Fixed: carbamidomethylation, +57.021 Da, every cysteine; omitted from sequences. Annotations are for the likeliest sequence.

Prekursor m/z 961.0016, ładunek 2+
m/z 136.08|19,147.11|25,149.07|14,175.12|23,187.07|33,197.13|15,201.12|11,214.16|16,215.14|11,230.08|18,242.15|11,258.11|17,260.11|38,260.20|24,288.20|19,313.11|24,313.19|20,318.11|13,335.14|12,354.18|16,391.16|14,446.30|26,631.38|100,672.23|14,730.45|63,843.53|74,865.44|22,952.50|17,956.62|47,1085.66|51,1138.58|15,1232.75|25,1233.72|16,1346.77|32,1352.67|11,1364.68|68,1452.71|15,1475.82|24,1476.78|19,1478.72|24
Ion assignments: 147.11 (y1 +K); 260.20 (y2 +L); 446.30 (y4 +SV); 631.38 (y6 +GQ); 730.45 (y7 +V); 843.53 (y8 +I); 956.62 (y9 +I); 1085.66 (y10 +E); 1346.77 (y12 +NF); 1475.82 (y13 +E); 187.07 (b2 +GE); 318.11 (b3 +M); 672.23 (b6-NH3); 258.11 (int QE); 260.11 (int MQ); 391.16 (int ENF)
Best match: GEMQENFEIIVGQSVLK
Certainty: probable, 90%
Other possibilities: none found
Formula: C84H137N21O28S
Precursor error: +11.6 ppm
Cleavages seen: 12 of 16
Protein: Elongation factor EFG domain-containing protein (DPMN_107684, A0A9D4QL98)
Protein's organism: Dreissena polymorpha
Residues the ladder does not order: G1-E2, N6-F7, G12-Q13, S14-V15

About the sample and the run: The sample under study is from Dreissena polymorpha. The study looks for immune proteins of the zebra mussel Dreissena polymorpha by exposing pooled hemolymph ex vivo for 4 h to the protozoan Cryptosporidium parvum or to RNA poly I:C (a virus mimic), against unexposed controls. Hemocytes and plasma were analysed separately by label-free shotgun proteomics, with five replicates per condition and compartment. Proteins were proteolysed with trypsin. Measured on Q Exactive HF.